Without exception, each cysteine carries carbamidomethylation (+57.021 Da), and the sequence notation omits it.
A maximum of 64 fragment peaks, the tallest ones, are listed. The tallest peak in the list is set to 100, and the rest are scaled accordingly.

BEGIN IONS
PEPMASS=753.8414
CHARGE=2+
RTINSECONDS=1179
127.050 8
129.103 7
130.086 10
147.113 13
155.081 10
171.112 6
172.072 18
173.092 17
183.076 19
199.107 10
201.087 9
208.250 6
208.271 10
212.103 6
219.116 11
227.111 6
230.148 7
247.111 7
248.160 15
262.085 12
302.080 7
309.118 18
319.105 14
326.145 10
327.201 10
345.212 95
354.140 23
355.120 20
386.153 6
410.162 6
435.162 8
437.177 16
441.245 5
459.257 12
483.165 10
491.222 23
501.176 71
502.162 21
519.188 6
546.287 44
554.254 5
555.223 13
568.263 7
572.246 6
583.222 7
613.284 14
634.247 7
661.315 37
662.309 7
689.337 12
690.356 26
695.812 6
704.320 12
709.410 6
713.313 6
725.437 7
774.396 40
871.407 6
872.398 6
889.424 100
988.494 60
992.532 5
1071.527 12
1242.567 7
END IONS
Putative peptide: EAGNM[Oxidation]VDLDSNPTK - 0.99
PTMs: oxidation on M5 | Theoretical neutral mass: 1505.6668 Da | Bond coverage: 11 of 13 | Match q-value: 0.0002 | Residues whose order the peaks leave open: E1-A2, G3-N4
What each peak is:
129.103	y1-H2O
130.086	y1-NH3
147.113	y1
171.112	int. PT-CO
172.072	int. GN
173.092	a2
183.076	b2-H2O
199.107	int. PT
201.087	b2
212.103	int. NP
219.116	int. M[Oxidation]V-CO
230.148	y2-H2O
247.111	int. M[Oxidation]V
248.160	y2
262.085	int. NM[Oxidation]
319.105	int. GNM[Oxidation]
327.201	y3-H2O
345.212	y3
354.140	b4-H2O
355.120	b4-NH3
441.245	y4-H2O
459.257	y4
501.176	b5-H2O
502.162	b5-NH3
519.188	b5
546.287	y5
554.254	b6-CH4SO
568.263	y10++
661.315	y6
774.396	y7
871.407	y8-H2O
872.398	y8-NH3
889.424	y8
988.494	y9
1071.527	y10-CH4SO

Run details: Enzyme: trypsin. Instrument = Q Exactive; fragmentation = HCD.